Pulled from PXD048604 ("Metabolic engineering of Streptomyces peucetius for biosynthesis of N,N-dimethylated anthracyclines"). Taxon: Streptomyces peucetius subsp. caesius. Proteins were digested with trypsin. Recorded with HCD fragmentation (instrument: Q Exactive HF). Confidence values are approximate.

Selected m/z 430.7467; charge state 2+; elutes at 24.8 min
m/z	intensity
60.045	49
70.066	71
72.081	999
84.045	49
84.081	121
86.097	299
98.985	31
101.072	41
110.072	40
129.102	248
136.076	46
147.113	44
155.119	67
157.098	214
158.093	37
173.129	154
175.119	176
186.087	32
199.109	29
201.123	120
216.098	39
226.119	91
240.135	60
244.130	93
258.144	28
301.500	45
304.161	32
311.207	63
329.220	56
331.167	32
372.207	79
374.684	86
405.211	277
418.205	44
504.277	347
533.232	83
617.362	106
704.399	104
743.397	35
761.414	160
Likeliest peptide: VGSLVTER
Probability correct: 0.99
Modified residues: none | Elemental formula: C36H65N11O13 | Calculated monoisotopic mass: 859.4763 Da | Mass error: +2.9 ppm | Backbone bonds with an ion: 7 of 7 | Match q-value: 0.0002 | Precursor neutral mass: 859.479 Da | Stretches of unproven order: none
Peak assignments:
60.045	49	imm S
70.066	71	?
72.081	999	imm V
84.045	49	imm E-H2O
84.081	121	?
86.097	299	imm L/I
98.985	31	?
101.072	41	?
110.072	40	?
129.102	248	a2+
136.076	46	?
147.113	44	?
155.119	67	?
157.098	214	b2+
158.093	37	y1-NH3+
173.129	154	int SL-CO
175.119	176	y1+
186.087	32	?
199.109	29	?
201.123	120	int SL
216.098	39	?
226.119	91	b3-H2O+
240.135	60	int GSL-H2O
244.130	93	b3+
258.144	28	int GSL
301.500	45	?
304.161	32	y2+
311.207	63	?
329.220	56	?
331.167	32	?
372.207	79	y7-H2O++
374.684	86	?
405.211	277	y3+
418.205	44	?
504.277	347	y4+
533.232	83	?
617.362	106	y5+
704.399	104	y6+
743.397	35	y7-H2O+
761.414	160	y7+